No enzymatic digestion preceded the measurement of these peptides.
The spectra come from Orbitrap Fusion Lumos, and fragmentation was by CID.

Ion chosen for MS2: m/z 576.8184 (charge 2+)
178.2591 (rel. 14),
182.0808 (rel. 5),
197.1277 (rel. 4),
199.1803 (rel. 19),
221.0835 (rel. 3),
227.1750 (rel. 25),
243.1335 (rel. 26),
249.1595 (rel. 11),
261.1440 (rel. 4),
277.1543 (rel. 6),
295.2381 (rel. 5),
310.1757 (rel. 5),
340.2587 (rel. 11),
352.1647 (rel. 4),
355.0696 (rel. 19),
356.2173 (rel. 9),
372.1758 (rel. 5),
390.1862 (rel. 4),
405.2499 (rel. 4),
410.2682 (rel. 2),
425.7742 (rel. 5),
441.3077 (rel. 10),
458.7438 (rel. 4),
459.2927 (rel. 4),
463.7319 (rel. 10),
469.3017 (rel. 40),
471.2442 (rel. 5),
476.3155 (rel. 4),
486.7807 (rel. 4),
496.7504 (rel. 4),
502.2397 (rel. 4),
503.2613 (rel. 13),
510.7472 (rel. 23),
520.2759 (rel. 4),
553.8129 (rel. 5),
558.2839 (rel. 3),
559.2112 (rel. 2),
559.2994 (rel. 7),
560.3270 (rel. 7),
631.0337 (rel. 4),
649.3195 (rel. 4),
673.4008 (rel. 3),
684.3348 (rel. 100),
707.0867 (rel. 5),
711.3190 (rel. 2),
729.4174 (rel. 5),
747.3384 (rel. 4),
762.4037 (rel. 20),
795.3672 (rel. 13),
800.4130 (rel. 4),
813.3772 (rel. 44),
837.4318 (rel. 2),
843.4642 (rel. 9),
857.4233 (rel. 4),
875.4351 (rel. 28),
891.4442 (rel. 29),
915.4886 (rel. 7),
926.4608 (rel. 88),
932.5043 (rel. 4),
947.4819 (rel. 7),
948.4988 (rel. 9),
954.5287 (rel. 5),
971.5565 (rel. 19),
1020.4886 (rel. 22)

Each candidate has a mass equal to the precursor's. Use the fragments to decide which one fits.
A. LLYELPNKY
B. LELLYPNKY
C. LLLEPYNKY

LLLEPYNKY, choice C. How many b and y ions match? 10 for A, 11 for B and 13 for C.

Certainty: firm, 99%
Fragment matches: 182.08 (y1); 199.18 (a2); 227.18 (b2); 243.13 (int LE); 310.18 (y2); 340.26 (b3); 356.22 (int LLE); 441.31 (a4); 463.73 (y7²⁺); 469.30 (b4); 503.26 (int PYNK); 520.28 (y8²⁺); 684.33 (y5); 729.42 (b6); 795.37 (y6-H2O); 813.38 (y6); 843.46 (b7); 926.46 (y7); 954.53 (b8-NH3); 971.56 (b8)
Further peaks fit a co-eluting peptide: YLKDEIEEL (2+), giving 261.14 (y2); 277.15 (b2); 390.19 (y3); 405.25 (b3); 649.32 (b5); 747.34 (y6); 762.40 (b6); 875.44 (y7); 891.44 (b7); 1020.49 (b8)